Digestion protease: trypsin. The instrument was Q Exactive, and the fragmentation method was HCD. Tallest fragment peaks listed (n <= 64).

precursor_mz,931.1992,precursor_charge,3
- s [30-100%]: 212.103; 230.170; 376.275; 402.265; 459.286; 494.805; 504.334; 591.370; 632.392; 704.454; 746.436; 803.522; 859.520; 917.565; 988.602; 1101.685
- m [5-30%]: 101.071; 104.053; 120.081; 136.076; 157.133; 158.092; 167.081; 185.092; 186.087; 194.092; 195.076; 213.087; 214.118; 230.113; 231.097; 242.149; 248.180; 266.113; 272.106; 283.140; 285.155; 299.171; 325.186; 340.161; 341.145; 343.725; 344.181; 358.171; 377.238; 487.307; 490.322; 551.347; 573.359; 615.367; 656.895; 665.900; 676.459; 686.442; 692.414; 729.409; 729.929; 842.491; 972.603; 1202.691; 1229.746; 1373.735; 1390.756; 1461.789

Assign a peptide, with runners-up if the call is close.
{"[+229.1629]-FITLVNAIQTAGMTELLNQQK[+229.1629]": "99%"}

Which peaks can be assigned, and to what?
y1 (376.275); y2 (504.334); y3 (632.392); y4 (746.436); y5 (859.520); y6 (972.603); y8 (1202.691); y10 (1390.756); y11 (1461.789); b1 (377.238); b2 (490.322); b3 (591.370); b4 (704.454); b5 (803.522); b6 (917.565); b7 (988.602); b8 (1101.685); b9 (1229.746); y2-NH3 (487.307); y3-NH3 (615.367); y4-NH3 (729.409); y5-NH3 (842.491); y10-NH3 (1373.735); b3-H2O (573.359); b4-H2O (686.442); a4 (676.459); NA-CO internal (158.092); NA internal (186.087); QT-H2O internal (212.103); TE-H2O internal (213.087); VN internal (214.118); QT internal (230.113); TE internal (231.097); IQ internal (242.149); VNA internal (285.155); NAI internal (299.171); TEL internal (344.181); QTAG internal (358.171); immonium Q (101.071); immonium M (104.053); immonium F (120.081); intact tag (230.170)

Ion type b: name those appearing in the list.
b1, b2, b3, b4, b5, b6, b7, b8 and b9.

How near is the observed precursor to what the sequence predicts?
We calculate m/z 931.1979, so the error is +1.4 ppm.

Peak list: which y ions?
y1, y2, y3, y4, y5, y6, y8, y10 and y11.